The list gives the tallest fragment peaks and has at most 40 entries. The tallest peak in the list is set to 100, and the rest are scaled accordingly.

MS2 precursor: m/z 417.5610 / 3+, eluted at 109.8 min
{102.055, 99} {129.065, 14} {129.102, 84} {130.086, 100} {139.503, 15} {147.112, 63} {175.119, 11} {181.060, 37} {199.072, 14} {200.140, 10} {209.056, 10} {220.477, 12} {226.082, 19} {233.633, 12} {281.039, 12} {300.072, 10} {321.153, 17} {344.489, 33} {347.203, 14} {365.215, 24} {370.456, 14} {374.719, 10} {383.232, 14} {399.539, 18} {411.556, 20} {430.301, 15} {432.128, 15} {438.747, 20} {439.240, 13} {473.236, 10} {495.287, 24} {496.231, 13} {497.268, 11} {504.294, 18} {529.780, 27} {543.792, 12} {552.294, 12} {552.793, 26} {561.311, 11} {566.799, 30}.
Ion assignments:
- 147.112: y1
- 430.301: y4
- 504.294: y9^2
- 561.311: y10^2
- 129.102: y1-H2O
- 130.086: y1-NH3
- 438.747: y8-H2O^2
- 439.240: y8-NH3^2
- 495.287: y9-H2O^2
- 552.793: y10-NH3^2
- 226.082: b2-H2O
- 102.055: a1
- 411.556: parent-H2O^3
Peptide candidates:
1. ENLEALLVALK with a calcium ion in place of two protons (+37.947 Da); the site is not settled, low, 40%

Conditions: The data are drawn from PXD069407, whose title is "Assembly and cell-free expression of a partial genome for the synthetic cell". Sample details: material: cell-free expression reaction (PURE system); time: 16 h at 37 °C; extract: tryptic digest. The digestion used trypsin. Acquisition instrument: Q Exactive.